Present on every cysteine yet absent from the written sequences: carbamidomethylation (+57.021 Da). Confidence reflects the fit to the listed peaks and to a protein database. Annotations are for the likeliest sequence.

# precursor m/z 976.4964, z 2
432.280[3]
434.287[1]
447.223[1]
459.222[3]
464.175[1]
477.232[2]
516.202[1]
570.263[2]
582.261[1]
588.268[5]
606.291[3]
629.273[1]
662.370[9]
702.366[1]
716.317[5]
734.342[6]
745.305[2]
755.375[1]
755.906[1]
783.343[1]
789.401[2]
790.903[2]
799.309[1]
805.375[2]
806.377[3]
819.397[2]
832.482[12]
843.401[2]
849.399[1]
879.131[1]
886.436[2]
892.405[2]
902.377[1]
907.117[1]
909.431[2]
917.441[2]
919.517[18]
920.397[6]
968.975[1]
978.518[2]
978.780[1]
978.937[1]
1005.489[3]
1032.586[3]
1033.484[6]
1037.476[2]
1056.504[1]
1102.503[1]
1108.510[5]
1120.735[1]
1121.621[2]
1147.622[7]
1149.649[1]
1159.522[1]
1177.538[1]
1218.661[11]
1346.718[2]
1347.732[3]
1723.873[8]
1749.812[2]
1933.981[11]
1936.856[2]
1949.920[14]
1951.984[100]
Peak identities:
432.280,y3
459.222,b4-H2O
477.232,b4
588.268,b5-H2O
662.370,y5
716.317,b6-H2O
734.342,b6
805.375,b7
832.482,y7
892.405,a8
902.377,b8-H2O
919.517,y8
920.397,b8
1005.489,a9
1032.586,y9
1033.484,b9
1102.503,b10-H2O
1147.622,y10
1159.522,b11-H2O
1177.538,b11
1218.661,y11
1346.718,y12
1347.732,y12 M+1
1723.873,y15
1951.984,precursor
Interpretation: EVFTEQADLSGITEAK[+86.0368]K (confidence 90%)
PTMs: hydroxyisobutyrylation on K16 | Formula: C85H138N20O32 | Calculated monoisotopic mass: 1950.9786 Da | Intensity explained: 71% | Backbone bonds with an ion: 11 of 16 | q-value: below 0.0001 | Protein match: Serine (or cysteine) peptidase inhibitor, clade A, member 3K (Serpina3k, A0A0R4J0I1) | Location: 335-351 | Measured neutral mass: 1950.978 Da | Residues whose order the peaks leave open: E1-V2, F3-T4, T13-E14, A15-K17

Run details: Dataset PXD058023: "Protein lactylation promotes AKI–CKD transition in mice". The sample was sourced from Mus musculus. Sample conditions: material: kidney. Protease: trypsin. Data acquired on timsTOF Pro. Note that fragments of known charge are reported as if singly charged.